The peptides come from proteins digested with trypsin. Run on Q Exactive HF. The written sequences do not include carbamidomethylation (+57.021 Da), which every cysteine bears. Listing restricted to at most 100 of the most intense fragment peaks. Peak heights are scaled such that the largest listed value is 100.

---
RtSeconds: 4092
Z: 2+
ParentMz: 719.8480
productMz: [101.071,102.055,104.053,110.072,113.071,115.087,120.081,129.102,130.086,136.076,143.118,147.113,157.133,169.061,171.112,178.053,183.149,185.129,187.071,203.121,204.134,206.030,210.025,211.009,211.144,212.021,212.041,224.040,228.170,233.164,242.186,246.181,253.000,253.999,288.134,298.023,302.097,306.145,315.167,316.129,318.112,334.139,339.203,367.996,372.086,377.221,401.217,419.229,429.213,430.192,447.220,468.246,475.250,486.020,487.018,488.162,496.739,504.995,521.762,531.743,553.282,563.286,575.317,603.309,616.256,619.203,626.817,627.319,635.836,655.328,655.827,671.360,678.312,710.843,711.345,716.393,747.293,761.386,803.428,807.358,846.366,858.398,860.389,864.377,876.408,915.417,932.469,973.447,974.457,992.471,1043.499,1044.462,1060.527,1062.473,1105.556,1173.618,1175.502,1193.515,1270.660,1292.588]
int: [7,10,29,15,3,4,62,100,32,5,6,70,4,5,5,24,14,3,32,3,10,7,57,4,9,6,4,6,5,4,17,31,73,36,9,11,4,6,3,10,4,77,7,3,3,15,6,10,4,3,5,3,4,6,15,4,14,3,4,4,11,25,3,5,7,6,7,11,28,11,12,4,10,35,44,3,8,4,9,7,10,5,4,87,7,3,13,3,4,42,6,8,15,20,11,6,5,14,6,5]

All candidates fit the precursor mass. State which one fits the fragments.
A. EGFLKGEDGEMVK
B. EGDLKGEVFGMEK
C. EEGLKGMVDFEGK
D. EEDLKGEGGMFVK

EGFLKGEDGEMVK, listed as A. Matched b and y ions per candidate: 23 for A, 6 for B, 4 for C and 7 for D.

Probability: 0.99
Peak labels:
147.113: y1
246.181: y2
377.221: y3
563.286: y5
678.312: y6
807.358: y7
864.377: y8
992.471: y9
496.739: y9(2+)
1105.556: y10
553.282: y10(2+)
626.817: y11(2+)
655.328: y12(2+)
187.071: b2
334.139: b3
447.220: b4
575.317: b5
761.386: b7
876.408: b8
1062.473: b10
531.743: b10(2+)
1193.515: b11
1292.588: b12
129.102: y1-18
130.086: y1-17
228.170: y2-18
846.366: y8-18
974.457: y9-18
169.061: b2-18
316.129: b3-18
429.213: b4-18
858.398: b8-18
430.192: b8-17(2+)
915.417: b9-18
1044.462: b10-18
1175.502: b11-18
102.055: a1
306.145: a3
419.229: a4
710.843: p-18(2+)
242.186: int. LK
302.097: int. GED
315.167: int. KGE
318.112: int. GEM
104.053: Imm-M
120.081: Imm-F
655.827: y12(2+) isotope
711.345: p-18(2+) isotope